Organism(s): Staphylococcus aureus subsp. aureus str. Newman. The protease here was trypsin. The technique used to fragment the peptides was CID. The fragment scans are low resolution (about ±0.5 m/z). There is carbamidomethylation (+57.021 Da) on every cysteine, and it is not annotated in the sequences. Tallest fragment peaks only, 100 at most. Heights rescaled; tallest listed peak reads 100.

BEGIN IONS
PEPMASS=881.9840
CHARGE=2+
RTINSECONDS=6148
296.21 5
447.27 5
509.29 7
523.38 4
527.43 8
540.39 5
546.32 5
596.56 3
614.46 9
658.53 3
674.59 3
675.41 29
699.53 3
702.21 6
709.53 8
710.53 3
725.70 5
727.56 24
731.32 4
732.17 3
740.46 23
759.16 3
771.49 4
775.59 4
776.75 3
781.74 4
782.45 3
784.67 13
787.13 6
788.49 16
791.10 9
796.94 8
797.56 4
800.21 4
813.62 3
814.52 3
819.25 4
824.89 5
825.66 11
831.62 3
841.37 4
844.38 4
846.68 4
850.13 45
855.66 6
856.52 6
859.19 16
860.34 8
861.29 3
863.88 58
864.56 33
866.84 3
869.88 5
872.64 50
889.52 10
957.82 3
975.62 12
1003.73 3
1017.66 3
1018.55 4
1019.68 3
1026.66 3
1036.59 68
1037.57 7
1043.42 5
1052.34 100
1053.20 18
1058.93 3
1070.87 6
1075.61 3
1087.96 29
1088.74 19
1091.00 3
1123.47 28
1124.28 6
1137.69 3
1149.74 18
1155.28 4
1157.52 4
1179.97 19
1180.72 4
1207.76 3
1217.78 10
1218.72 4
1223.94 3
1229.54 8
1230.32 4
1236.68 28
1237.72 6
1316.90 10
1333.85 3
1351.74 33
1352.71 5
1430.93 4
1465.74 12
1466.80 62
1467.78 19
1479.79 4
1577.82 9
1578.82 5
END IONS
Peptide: IGLKDSIFTIEVNGEK [very high, 99%]
Monoisotopic mass: 1761.9513 Da; Mass error: +1.2 ppm; Bond coverage: 13 of 15; Source protein: Acetate kinase (ackA, A6QHP5); Species: Staphylococcus aureus; Observed mass: 1761.953 Da; Order taken from the database: G14-K16
Fragment matches:
y4	447.27
b5-H2O	509.29
b5	527.43
y5	546.32
b6-H2O	596.56
b6	614.46
y6	675.41
a7	699.53
b7-H2O	709.53
b7	727.56
y13++	740.46
y7-NH3	771.49
y7	788.49
y14++	796.94
y15++	825.66
b8-H2O	856.52
precursor-H2O++	872.64
y8	889.52
b9	975.62
y9-H2O	1018.55
y9-H2O 13C	1019.68
y9	1036.59
y9 13C	1037.57
b10	1088.74
y10	1149.74
b11	1217.78
y11	1236.68
y11 13C	1237.72
b12	1316.90
y12	1351.74
y12 13C	1352.71
b13	1430.93
y13	1479.79